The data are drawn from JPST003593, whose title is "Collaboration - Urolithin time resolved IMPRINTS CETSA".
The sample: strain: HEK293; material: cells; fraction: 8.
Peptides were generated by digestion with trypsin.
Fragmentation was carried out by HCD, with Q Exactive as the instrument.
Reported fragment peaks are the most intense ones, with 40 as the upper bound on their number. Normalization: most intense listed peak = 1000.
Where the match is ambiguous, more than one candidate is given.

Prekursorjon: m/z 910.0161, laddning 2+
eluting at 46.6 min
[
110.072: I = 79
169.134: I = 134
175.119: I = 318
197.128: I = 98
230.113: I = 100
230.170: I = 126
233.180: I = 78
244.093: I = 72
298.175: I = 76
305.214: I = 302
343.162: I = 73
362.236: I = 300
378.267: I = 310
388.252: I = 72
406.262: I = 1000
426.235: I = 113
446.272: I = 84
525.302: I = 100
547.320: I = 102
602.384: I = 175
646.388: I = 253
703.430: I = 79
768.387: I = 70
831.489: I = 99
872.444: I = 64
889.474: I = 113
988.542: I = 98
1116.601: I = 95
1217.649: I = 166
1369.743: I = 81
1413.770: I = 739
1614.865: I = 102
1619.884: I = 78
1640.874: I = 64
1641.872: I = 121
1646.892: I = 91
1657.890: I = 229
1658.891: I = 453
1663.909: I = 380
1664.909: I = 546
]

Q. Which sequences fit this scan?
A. [TMTpro]-TPVTQVNEVTGTLR - 99%

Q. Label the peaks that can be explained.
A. {"406.262": "b1", "1413.770": "y13", "175.119": "y1", "378.267": "a1", "305.214": "cleaved tag", "646.388": "y6", "602.384": "b3", "1217.649": "y11", "169.134": "int. PV-CO", "889.474": "y8", "426.235": "int. PVTQ", "547.320": "y5", "230.113": "int. TQ", "525.302": "int. PVTQV", "831.489": "b5", "197.128": "int. PV", "988.542": "y9", "1116.601": "y10", "446.272": "y4", "703.430": "b4", "298.175": "int. PVT", "343.162": "int. VNE", "244.093": "int. NE", "872.444": "y8-NH3"}